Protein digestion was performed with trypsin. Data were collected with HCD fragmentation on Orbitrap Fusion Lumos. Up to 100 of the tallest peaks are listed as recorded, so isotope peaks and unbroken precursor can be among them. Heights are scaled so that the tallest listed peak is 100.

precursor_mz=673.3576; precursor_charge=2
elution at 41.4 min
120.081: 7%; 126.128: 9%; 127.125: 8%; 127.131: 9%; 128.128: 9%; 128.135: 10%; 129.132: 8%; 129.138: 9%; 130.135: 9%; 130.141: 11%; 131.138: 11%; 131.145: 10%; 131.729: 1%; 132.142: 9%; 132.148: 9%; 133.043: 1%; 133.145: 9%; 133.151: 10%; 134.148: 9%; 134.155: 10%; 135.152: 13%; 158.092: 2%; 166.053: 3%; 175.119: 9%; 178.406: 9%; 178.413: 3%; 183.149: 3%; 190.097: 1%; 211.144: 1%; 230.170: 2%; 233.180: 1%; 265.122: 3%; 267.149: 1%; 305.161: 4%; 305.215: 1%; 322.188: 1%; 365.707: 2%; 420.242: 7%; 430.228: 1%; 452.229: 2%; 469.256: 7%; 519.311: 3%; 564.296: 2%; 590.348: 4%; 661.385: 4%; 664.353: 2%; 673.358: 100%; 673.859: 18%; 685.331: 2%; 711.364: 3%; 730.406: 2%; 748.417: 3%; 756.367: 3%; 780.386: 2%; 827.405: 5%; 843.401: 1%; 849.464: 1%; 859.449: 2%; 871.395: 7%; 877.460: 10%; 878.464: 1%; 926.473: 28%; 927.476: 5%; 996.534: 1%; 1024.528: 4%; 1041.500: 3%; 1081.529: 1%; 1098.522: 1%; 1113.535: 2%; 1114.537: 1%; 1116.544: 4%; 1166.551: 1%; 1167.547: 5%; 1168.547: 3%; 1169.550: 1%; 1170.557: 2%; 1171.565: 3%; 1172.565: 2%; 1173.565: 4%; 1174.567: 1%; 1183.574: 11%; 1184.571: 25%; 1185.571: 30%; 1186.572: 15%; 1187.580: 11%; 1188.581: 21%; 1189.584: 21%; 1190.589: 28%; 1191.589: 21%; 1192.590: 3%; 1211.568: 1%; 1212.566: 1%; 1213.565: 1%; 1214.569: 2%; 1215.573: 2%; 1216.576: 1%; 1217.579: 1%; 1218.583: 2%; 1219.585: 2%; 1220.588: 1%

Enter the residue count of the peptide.
9 residues.

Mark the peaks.
y1 at 175.12, y2 at 322.19, y3 at 469.26, y5 at 685.33, y6 at 756.37, y7 at 827.41, y8 at 926.47, b1 at 420.24, b2 at 519.31, b3 at 590.35, b4 at 661.39, b5 at 748.42, b6 at 877.46, b7 at 1024.53, y1-NH3 at 158.09, y2-NH3 at 305.16, y3-NH3 at 452.23, b5-H2O at 730.41, b6-H2O at 859.45, a6 at 849.46, a7 at 996.53, precursor-H2O++ at 664.35, precursor++ at 673.36, immonium F at 120.08, cleaved tag at 305.22, tag reporter at 126.13, tag reporter at 127.13, tag reporter at 127.13, tag reporter at 128.13, tag reporter at 128.14, tag reporter at 129.13, tag reporter at 129.14, tag reporter at 130.14, tag reporter at 130.14, tag reporter at 131.14, tag reporter at 131.15, tag reporter at 132.14, tag reporter at 132.15, tag reporter at 133.15, tag reporter at 133.15, tag reporter at 134.15, tag reporter at 134.16, tag reporter at 135.15, precursor++ isotope at 673.86, b6 isotope at 878.46, y8 isotope at 927.48

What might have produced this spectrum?
(tmtpro)-DVAASEFFR
ID confidence: 99%

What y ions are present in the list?
y1, y2, y3, y5, y6, y7 and y8.

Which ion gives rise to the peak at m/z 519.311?
It is b2 at m/z 519.311: the first 2 residues (DV), charge 1+.